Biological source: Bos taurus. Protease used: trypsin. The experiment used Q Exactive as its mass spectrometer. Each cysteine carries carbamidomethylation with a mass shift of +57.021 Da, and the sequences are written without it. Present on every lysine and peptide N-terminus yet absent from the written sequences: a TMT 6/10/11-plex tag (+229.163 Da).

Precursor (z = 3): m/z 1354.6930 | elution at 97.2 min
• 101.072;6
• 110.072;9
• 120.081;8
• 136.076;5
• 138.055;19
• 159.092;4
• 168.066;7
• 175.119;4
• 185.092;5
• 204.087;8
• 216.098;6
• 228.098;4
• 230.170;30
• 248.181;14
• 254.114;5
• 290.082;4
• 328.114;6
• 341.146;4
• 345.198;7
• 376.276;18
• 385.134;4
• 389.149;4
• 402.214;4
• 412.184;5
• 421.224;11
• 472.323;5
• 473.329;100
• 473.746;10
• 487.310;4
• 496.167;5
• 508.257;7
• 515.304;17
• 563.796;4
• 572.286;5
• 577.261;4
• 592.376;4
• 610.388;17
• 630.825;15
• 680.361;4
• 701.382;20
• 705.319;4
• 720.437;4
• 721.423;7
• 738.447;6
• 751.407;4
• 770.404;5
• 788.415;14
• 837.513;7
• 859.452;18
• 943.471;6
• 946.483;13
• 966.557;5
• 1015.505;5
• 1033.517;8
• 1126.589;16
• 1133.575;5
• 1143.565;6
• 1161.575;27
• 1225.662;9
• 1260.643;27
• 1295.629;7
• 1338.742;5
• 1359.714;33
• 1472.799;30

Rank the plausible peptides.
{"DGLWSASSQVVLPSSSAFQGPDDYLVCEVQHPK": "90%"}

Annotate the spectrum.
imm. Q 101.072, imm. H 110.072, imm. F 120.081, imm. Y 136.076, imm. W 159.092, internal-PS 185.092, internal-SQ 216.098, intact tag 230.170, internal-CE 290.082, internal-PDD 328.114, b1 345.198, y1 376.276, internal-GPDD 385.134, internal-VCE 389.149, y2 473.329, a3 487.310, b3 515.304, y7++ 563.796, internal-PSSSAF 577.261, y3-H2O 592.376, y3 610.388, b4 701.382, y4-H2O 720.437, y4-NH3 721.423, y4 738.447, y10++ 751.407, b5-H2O 770.404, b5 788.415, y5 837.513, b6 859.452, y14++ 943.471, b7 946.483, y6 966.557, b8-H2O 1015.505, b8 1033.517, y7 1126.589, a9 1133.575, b9-H2O 1143.565, b9 1161.575, y8 1225.662, b10 1260.643, y21++ 1295.629, y9 1338.742, b11 1359.714, b12 1472.799

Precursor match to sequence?
Calculation gives m/z 1354.6822, hence an error of +8.0 ppm.

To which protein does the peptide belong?
Ig mu chain C region (A0A3Q1M032), residues 108 to 140; number of other genes with the same peptide: 1.

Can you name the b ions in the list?
b1, b3, b4, b5, b6, b7, b8, b9, b10, b11 and b12.

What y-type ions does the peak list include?
y1, y2, y3, y4, y5, y6, y7, y8, y9, y10, y14 and y21.